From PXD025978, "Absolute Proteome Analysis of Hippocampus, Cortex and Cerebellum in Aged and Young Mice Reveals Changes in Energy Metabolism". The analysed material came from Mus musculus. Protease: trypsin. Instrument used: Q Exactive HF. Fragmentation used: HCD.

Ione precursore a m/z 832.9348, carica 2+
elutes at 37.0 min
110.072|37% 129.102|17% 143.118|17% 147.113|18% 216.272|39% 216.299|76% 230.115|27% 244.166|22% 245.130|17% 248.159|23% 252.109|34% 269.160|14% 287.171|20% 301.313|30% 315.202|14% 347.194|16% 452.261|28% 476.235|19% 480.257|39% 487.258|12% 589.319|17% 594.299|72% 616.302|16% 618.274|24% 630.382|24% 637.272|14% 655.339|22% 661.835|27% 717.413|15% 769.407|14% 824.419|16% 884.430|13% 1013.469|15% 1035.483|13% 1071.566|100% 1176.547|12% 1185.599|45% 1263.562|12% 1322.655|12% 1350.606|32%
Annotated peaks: 1071.566 (y10), 594.299 (b6), 1185.599 (y11), 480.257 (b5), 110.072 (imm H), 252.109 (HN internal), 452.261 (a5), 230.115 (b3), 661.835 (y12^2+), 630.382 (y6), 248.159 (y2), 147.113 (y1), 129.102 (y1-18), 824.419 (precursor-17^2+), 717.413 (y7), 1035.483 (b10), 1322.655 (y12)
Likeliest peptide: SAALHNPQESPATLTK
Estimated probability: 99%
Runners-up: none found
Mods: none
Chemical formula: C71H117N21O25
Explained intensity: 53%
Precursor neutral mass: 1663.855 Da
Cleavage: one end was not made by the enzyme
Order not shown by the fragments: S1-A3, P7-E9, P11-L14